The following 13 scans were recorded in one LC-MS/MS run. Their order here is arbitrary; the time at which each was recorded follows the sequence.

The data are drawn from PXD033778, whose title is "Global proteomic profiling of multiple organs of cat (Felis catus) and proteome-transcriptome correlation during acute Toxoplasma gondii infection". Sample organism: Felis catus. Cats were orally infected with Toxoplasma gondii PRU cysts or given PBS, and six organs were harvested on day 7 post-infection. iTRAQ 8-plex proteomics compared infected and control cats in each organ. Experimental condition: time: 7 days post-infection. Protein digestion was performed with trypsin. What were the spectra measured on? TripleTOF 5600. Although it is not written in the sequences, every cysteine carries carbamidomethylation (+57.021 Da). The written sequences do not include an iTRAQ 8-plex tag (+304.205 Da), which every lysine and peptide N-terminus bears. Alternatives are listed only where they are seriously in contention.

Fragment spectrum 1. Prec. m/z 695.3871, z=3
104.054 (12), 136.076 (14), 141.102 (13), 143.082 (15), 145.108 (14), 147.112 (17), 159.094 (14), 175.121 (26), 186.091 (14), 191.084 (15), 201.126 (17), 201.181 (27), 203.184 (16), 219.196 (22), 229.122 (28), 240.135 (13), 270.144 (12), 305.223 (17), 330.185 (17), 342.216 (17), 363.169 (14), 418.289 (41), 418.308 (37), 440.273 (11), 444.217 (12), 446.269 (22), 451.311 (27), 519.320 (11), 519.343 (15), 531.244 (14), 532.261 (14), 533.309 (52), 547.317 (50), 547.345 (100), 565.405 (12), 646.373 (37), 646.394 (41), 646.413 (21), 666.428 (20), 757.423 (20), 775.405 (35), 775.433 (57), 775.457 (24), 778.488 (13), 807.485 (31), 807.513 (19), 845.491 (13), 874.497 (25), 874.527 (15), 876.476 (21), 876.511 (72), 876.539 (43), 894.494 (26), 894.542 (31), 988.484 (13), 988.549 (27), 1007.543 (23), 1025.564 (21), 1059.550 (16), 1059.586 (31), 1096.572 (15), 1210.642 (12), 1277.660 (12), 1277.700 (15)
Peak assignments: {"y1 +R": 175.121, "y4 +SLA": 446.269, "y5 +S": 533.309, "y6 +L": 646.394, "y7 +E": 775.433, "y8 +V": 874.497, "y9 +N": 988.549, "y10 +A": 1059.586, "y12 +SM": 1277.660, "b1 +L": 418.289, "b2 +E": 547.345, "b4 +FL": 807.485, "b6 +SM": 1025.564, "b8 +AN": 1210.642, "y3-NH3": 342.216, "y7-H2O": 757.423, "b5-H2O": 876.511, "b6-H2O": 1007.543, "a2": 519.343, "internal-LS": 201.126, "immonium M": 104.054}
Proposed sequence: LEFLSMANVELSSLAR
Probability: 0.99
Retention time: 53.5 min

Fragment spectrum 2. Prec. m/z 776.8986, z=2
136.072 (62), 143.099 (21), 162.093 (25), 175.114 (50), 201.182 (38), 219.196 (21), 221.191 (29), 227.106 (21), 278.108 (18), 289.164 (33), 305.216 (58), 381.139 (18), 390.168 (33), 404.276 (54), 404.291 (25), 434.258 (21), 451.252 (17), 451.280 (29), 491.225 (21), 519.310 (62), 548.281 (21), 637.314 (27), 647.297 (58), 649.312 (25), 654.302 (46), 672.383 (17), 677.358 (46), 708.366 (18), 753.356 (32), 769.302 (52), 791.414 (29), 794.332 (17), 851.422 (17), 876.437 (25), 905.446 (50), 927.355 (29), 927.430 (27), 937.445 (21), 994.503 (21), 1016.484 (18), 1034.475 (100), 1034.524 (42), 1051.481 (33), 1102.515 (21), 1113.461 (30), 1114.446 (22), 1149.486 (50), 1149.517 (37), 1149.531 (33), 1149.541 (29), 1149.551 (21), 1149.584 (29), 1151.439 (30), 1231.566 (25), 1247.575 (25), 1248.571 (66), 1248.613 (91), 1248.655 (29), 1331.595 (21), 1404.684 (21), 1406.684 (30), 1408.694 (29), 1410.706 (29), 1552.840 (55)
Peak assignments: {"y5": 677.358, "y6 +N": 791.414, "y7 +N": 905.446, "y8 +E": 1034.475, "y9 +D": 1149.517, "b1 +V": 404.276, "b2 +D": 519.310, "b5 +ENN": 876.437, "b7 +PE": 1102.515, "y8-H2O": 1016.484, "b8-H2O": 1247.575, "b8-NH3": 1248.571, "internal-PEY": 390.168}
Proposed sequence: VDENNPEYLR
Probability: 0.99
Retention time: 23.8 min

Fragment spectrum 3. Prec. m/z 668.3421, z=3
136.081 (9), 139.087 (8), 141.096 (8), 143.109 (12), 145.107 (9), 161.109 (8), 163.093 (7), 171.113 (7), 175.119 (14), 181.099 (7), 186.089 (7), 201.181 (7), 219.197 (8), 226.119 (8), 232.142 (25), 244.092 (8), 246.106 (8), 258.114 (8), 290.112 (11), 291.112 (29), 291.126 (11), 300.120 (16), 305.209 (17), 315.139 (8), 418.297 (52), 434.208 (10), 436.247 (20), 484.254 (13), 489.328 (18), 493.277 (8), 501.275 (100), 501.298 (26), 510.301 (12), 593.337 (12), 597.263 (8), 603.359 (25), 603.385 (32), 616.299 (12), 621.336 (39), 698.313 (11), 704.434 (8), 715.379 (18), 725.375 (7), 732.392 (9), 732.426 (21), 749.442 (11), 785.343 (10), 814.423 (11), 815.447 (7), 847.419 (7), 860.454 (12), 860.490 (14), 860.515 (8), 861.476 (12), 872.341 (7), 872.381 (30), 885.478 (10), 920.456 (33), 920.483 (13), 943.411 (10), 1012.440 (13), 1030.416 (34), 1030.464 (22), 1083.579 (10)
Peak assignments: {"y1 +R": 175.119, "y2 +G": 232.142, "y4 +SD": 434.208, "y5 +Y": 597.263, "y6 +T": 698.313, "y7 +S": 785.343, "y8 +S": 872.381, "y9 +A": 943.411, "y10 +S": 1030.464, "b1 +I": 418.297, "b2 +A": 489.328, "b3 +N": 603.385, "b4 +E": 732.426, "b5 +Q": 860.490, "y10-H2O": 1012.440, "b4-NH3": 715.379}
Proposed sequence: IANEQISASSTYSDGR
Probability: 0.99
Retention time: 25.7 min

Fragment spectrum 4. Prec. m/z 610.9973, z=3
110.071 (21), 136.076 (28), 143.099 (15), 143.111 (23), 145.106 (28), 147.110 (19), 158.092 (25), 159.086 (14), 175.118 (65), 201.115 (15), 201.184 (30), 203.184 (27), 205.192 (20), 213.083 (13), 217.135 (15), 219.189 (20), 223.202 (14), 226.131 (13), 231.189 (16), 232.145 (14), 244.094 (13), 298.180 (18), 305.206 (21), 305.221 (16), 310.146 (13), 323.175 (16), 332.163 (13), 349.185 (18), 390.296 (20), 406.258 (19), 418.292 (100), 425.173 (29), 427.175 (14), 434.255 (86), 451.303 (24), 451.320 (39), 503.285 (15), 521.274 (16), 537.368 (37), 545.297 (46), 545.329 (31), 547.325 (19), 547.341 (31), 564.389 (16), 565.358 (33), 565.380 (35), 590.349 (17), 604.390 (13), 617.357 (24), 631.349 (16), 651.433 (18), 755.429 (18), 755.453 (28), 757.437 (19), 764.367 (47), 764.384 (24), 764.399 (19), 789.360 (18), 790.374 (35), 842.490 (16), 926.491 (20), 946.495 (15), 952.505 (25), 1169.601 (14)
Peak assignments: {"y1 +R": 175.118, "y3 +SS": 349.185, "y5 +PV": 545.297, "y7 +PL": 755.429, "y8 +S": 842.490, "y11 +PDD": 1169.601, "b1 +L": 418.292, "b2 +F": 565.358, "y1-NH3": 158.092, "y3-NH3": 332.163, "b2-H2O": 547.341, "a1": 390.296, "a2": 537.368}
Proposed sequence: LFPPDDSPLPVSSR
Probability: 0.99
Retention time: 36.8 min

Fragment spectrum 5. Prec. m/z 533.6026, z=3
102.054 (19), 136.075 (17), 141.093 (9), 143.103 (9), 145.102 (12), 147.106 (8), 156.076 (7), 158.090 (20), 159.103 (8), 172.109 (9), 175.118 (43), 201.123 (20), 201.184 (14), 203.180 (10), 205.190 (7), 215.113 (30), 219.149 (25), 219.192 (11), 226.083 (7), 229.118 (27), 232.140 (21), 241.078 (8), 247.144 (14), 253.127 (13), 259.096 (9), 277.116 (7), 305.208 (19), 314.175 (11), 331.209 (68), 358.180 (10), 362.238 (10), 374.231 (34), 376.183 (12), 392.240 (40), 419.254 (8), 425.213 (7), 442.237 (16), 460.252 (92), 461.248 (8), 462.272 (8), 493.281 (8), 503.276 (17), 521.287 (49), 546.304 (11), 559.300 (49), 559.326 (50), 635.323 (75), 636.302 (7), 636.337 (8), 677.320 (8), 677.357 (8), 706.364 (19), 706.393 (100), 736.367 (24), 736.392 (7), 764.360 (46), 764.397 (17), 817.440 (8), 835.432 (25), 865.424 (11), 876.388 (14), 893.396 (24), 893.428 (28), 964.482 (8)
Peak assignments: {"y1 +R": 175.118, "y2 +G": 232.140, "y3 +V": 331.209, "y4 +E": 460.252, "y5 +V": 559.326, "y6 +F": 706.393, "y7 +E": 835.432, "y8 +E": 964.482, "b1 +S": 392.240, "b2 +E": 521.287, "b3 +N": 635.323, "b4 +E": 764.360, "b5 +E": 893.428, "y1-NH3": 158.090, "y2-NH3": 215.113, "y4-H2O": 442.237, "b2-H2O": 503.276, "b5-NH3": 876.388, "a5": 865.424, "internal-VE-CO": 201.123, "internal-FV-CO": 219.149, "internal-VE": 229.118, "internal-FV": 247.144, "internal-EF": 277.116, "immonium E": 102.054}
Proposed sequence: SENEEFVEVGR
Probability: 0.99
Retention time: 25.9 min

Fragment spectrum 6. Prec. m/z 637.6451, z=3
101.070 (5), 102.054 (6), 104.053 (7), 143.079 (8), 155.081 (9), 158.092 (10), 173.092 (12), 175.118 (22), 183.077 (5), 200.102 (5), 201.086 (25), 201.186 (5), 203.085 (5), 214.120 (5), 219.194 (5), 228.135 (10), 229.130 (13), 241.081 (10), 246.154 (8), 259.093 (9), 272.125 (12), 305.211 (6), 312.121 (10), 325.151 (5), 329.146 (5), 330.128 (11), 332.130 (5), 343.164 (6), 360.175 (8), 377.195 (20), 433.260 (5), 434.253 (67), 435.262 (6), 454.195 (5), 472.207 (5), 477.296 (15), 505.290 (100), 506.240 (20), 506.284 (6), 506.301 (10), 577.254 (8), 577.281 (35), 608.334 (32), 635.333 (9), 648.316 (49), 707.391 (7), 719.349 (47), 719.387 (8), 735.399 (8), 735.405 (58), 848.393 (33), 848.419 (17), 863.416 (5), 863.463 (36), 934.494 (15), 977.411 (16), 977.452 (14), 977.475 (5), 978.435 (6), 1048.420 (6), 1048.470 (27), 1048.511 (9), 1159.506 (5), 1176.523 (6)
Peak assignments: {"y1 +R": 175.118, "y2 +A": 246.154, "y3 +M": 377.195, "y4 +E": 506.240, "y5 +A": 577.281, "y6 +A": 648.316, "y7 +A": 719.349, "y7²⁺": 360.175, "y8 +E": 848.393, "y10 +AE": 1048.470, "y11 +Q": 1176.523, "b1 +E": 434.253, "b2 +A": 505.290, "b4 +MV": 735.399, "b5 +Q": 863.463, "b6 +A": 934.494, "y1-NH3": 158.092, "y2-NH3": 229.130, "y11-NH3": 1159.506, "a2": 477.296, "a3": 608.334, "internal-AA": 143.079, "internal-AE-CO": 173.092, "internal-AE-H2O": 183.077, "internal-QA": 200.102, "internal-AE": 201.086, "internal-AM": 203.085, "internal-VQ": 228.135, "internal-EE-H2O": 241.081, "internal-EE": 259.093, "internal-EAA": 272.125, "internal-QAE": 329.146, "internal-AEE": 330.128, "immonium Q": 101.070, "immonium E": 102.054, "immonium M": 104.053, "intact tag": 305.211}
Proposed sequence: EAMVQAEEAAAEMAR
Probability: 0.99
Retention time: 39.9 min

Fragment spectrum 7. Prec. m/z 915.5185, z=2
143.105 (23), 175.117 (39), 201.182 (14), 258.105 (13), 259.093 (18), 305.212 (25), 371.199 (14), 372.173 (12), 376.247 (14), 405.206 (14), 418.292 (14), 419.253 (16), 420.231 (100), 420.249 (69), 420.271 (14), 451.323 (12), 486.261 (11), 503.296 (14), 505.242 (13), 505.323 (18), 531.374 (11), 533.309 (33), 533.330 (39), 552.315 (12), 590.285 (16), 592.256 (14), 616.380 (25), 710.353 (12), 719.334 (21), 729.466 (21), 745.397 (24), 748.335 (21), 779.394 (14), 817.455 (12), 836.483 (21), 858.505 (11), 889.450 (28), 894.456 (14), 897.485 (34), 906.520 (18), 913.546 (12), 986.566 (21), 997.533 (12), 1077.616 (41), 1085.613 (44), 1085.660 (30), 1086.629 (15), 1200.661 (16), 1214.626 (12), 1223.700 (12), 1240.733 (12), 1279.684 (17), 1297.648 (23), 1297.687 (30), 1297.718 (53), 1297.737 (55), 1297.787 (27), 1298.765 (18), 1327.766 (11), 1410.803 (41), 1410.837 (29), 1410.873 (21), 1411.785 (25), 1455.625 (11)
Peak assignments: {"y1 +R": 175.117, "y4 +TQV": 503.296, "y5 +I": 616.380, "y6 +L": 729.466, "y7 +E": 858.505, "y8 +Q": 986.566, "y10 +DV": 1200.661, "y11 +P": 1297.718, "y12 +L": 1410.803, "b2 +DL": 533.330, "b4 +PD": 745.397, "y4-NH3": 486.261, "b10-NH3": 1411.785, "a2": 505.323, "p-H2O²⁺": 906.520, "intact tag": 305.212}
Proposed sequence: DLPDVQELITQVR
Probability: 0.99
Retention time: 46.3 min

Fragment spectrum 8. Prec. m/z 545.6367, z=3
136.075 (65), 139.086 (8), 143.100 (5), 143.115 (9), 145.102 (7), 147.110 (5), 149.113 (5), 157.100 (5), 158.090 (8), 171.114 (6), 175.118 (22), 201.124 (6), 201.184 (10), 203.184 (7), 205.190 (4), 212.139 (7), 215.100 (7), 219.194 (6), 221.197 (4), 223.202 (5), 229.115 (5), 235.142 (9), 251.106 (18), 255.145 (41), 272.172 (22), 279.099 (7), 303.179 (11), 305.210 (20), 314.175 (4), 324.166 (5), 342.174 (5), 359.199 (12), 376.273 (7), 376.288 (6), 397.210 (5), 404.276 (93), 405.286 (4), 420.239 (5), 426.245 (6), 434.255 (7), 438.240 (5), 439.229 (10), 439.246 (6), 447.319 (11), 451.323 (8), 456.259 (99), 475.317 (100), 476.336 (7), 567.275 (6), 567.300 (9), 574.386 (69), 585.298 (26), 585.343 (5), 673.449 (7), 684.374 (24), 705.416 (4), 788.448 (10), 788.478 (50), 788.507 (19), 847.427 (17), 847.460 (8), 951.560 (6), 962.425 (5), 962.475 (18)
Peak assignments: {"y1 +R": 175.118, "y2 +P": 272.172, "y3 +S": 359.199, "y4 +P": 456.259, "y5 +E": 585.298, "y6 +V": 684.374, "y7 +Y": 847.427, "y8 +D": 962.475, "b1 +V": 404.276, "b2 +A": 475.317, "b3 +V": 574.386, "b4 +V": 673.449, "b5 +D": 788.478, "b6 +Y": 951.560, "y1-NH3": 158.090, "y2-NH3": 255.145, "y3-NH3": 342.174, "y4-H2O": 438.240, "y4-NH3": 439.229, "a1": 376.288, "a2": 447.319, "internal-AV": 171.114, "internal-VD": 215.100, "internal-DY": 279.099, "immonium Y": 136.075, "intact tag": 305.210}
Proposed sequence: VAVVDYVEPSPR
Probability: 0.99
Retention time: 33.8 min

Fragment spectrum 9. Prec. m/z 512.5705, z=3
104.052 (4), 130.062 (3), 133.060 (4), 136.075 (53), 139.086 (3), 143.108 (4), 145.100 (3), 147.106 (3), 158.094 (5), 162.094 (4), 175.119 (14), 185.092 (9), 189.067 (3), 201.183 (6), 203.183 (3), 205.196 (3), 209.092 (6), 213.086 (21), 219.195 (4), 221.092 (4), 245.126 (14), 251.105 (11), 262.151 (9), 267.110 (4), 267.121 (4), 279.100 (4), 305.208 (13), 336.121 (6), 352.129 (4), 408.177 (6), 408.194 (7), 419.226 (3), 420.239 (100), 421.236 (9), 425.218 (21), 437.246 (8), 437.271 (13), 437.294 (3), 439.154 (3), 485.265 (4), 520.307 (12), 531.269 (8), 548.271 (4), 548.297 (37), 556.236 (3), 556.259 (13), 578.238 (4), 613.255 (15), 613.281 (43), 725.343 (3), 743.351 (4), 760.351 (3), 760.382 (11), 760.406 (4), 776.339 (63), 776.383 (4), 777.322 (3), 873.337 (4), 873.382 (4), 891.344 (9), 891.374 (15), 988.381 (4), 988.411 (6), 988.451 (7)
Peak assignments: {"y1 +R": 175.119, "y2 +S": 262.151, "y3 +Y": 425.218, "y4 +M": 556.259, "y5 +G": 613.281, "y6 +Y": 776.339, "y7 +D": 891.374, "y8 +P": 988.411, "b1 +D": 420.239, "b2 +Q": 548.297, "b4 +PD": 760.382, "y1-NH3": 158.094, "y2-NH3": 245.126, "y3-NH3": 408.194, "b2-NH3": 531.269, "b4-NH3": 743.351, "a2": 520.307, "internal-PD-CO": 185.092, "internal-GM": 189.067, "internal-PD": 213.086, "internal-YG": 221.092, "internal-YS": 251.105, "internal-DY": 279.100, "internal-DYG": 336.121, "immonium M": 104.052, "immonium Y": 136.075}
Proposed sequence: DQPDYGMYSR
Probability: 0.99
Retention time: 21.9 min

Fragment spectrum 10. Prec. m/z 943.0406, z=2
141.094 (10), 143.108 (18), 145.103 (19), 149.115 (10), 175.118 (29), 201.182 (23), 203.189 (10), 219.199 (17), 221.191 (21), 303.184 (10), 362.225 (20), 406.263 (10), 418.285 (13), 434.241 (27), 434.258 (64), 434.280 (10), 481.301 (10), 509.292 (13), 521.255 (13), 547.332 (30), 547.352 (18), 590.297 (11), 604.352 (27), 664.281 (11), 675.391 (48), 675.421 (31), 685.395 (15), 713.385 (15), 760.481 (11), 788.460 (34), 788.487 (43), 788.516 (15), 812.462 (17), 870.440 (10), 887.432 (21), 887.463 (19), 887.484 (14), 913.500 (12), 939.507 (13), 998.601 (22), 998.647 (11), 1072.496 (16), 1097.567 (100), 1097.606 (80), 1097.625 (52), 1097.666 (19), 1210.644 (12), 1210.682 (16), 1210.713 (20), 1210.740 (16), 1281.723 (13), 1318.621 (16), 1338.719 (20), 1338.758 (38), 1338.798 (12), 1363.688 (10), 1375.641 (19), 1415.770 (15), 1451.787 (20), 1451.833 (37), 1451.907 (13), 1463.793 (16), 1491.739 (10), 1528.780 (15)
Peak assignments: {"y1 +R": 175.118, "y5": 590.297, "y8 +PLS": 887.463, "y10 +PL": 1097.606, "y11 +L": 1210.682, "y12 +A": 1281.723, "y13 +G": 1338.719, "y14 +L": 1451.833, "b1 +E": 434.258, "b2 +L": 547.332, "b3 +G": 604.352, "b4 +A": 675.391, "b5 +L": 788.487, "b7 +PL": 998.601, "y8-NH3": 870.440, "a1": 406.263}
Proposed sequence: ELGALPLPLSASEQR
Probability: 0.99
Retention time: 40.2 min

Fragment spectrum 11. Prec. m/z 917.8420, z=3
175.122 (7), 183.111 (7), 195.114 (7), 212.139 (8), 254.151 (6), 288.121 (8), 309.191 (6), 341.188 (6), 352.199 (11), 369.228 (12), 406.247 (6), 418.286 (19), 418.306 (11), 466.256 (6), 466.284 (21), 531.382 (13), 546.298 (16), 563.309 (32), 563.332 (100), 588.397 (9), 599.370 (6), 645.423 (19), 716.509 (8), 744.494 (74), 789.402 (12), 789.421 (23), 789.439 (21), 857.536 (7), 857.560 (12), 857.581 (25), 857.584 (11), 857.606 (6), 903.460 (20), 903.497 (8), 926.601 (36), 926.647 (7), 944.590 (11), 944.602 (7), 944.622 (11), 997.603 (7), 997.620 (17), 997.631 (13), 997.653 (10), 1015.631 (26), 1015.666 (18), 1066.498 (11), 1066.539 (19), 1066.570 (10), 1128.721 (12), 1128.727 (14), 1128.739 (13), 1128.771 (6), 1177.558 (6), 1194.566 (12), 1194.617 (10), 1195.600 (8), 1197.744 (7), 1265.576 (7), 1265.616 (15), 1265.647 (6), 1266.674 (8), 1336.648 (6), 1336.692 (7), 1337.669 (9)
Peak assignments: {"y1 +R": 175.122, "y3 +PP": 369.228, "y4 +P": 466.284, "y5 +P": 563.332, "y7 +PE": 789.421, "y8 +N": 903.460, "y9 +Y": 1066.539, "y11 +AQ": 1265.616, "y12 +A": 1336.648, "b2 +IL": 531.382, "b3 +G": 588.397, "b4 +G": 645.423, "b5 +V": 744.494, "b6 +I": 857.581, "b7 +S": 944.602, "b8 +A": 1015.631, "b9 +I": 1128.727, "y3-NH3": 352.199, "y5-NH3": 546.298, "y10-NH3": 1177.558, "b7-H2O": 926.601, "b8-H2O": 997.631, "b10-H2O": 1197.744, "internal-PP": 195.114, "internal-SEA": 288.121}
Proposed sequence: ILGGVISAISEAAAQYNPEPPPPR
Probability: 0.99
Retention time: 53.9 min

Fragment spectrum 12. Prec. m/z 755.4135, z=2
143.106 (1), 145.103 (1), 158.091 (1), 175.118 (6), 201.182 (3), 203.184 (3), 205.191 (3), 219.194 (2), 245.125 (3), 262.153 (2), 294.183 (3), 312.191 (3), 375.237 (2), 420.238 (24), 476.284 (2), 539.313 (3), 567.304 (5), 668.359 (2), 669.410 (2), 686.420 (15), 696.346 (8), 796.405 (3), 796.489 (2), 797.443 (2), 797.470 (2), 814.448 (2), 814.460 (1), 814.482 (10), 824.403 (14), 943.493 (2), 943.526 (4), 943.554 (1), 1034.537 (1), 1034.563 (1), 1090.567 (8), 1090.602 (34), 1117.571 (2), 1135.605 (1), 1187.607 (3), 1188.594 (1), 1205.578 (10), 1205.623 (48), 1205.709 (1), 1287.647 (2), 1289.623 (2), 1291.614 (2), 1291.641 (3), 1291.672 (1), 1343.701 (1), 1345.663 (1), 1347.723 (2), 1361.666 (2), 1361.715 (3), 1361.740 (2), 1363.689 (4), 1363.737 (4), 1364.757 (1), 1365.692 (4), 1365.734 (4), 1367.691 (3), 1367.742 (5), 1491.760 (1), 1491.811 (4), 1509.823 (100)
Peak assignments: {"y1 +R": 175.118, "y2 +S": 262.153, "y3 +I": 375.237, "y4 +T": 476.284, "y6 +PL": 686.420, "y7 +Q": 814.482, "y8 +E": 943.526, "y9 +F": 1090.602, "b1 +D": 420.238, "b2 +F": 567.304, "b3 +E": 696.346, "b4 +Q": 824.403, "b6 +PL": 1034.537, "b7 +T": 1135.605, "y1-NH3": 158.091, "y2-NH3": 245.125, "y7-NH3": 797.443, "b7-H2O": 1117.571, "a2": 539.313, "a3": 668.359, "p": 1509.823, "internal-PLT-H2O": 294.183, "internal-PLT": 312.191}
Proposed sequence: DFEQPLTISR
Probability: 0.99
Retention time: 30.7 min

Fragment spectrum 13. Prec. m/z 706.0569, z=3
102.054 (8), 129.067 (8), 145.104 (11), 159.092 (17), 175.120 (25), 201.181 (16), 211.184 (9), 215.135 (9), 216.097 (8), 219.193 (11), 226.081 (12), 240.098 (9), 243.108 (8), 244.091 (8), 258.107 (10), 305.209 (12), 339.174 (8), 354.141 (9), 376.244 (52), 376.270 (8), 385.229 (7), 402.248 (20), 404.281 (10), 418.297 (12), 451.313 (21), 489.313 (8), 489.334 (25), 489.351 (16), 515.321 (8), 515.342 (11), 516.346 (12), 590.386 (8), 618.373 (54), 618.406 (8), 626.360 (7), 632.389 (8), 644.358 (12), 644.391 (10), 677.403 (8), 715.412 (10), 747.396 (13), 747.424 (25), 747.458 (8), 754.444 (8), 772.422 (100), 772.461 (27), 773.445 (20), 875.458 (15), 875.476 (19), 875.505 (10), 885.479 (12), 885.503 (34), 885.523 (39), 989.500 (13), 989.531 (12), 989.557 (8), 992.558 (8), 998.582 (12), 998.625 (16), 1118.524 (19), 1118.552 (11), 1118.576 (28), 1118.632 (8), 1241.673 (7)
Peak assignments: {"y1 +R": 175.120, "y4 +GGL": 402.248, "y5 +L": 515.321, "y7 +AE": 715.412, "y8 +G": 772.422, "y9 +L": 885.523, "y10 +L": 998.582, "y12 +NE": 1241.673, "b1 +A": 376.244, "b2 +L": 489.334, "b3 +E": 618.373, "b4 +E": 747.424, "b5 +Q": 875.476, "b6 +N": 989.531, "b7 +E": 1118.552, "y6-H2O": 626.360, "a3": 590.386, "internal-GA": 129.067, "internal-NE-CO": 216.097, "internal-NE-H2O": 226.081, "internal-EQ-H2O": 240.098, "internal-QN": 243.108, "internal-NE": 244.091, "internal-EQ": 258.107, "immonium E": 102.054}
Proposed sequence: ALEEQNELLGAELGGLR
Probability: 0.99
Retention time: 44.2 min